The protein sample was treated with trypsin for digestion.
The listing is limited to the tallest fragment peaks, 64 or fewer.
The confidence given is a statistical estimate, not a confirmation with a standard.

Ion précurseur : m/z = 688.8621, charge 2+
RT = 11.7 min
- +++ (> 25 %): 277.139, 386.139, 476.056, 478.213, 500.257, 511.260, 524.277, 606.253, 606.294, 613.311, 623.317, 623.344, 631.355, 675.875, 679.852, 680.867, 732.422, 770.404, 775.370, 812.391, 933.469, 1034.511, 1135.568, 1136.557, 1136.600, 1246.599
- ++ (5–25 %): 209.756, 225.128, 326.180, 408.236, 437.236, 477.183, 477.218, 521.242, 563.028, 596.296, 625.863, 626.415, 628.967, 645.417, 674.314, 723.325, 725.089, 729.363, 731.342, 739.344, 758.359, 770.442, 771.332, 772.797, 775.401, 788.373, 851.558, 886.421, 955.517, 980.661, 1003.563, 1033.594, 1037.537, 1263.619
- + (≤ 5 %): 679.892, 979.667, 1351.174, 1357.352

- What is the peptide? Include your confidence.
  IQTTYFVYVDK
Estimated confidence: 0.99

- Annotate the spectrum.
  524.277 (y4), 623.317 (y10-18^2+), 623.344 (y5), 679.852 (precursor-18^2+), 770.404 (y6), 933.469 (y7), 1034.511 (y8), 1135.568 (y9), 1246.599 (y10-17), 1263.619 (y10)

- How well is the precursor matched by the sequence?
  m/z (calc) = 688.8585; error = +5.3 ppm.

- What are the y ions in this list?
  y4, y5, y6, y7, y8, y9 and y10.

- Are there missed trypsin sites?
  Missed cleavages: none.

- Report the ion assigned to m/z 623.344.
  The identity of the m/z 623.344 peak is y5: the last 5 residues (VYVDK), charge 1+.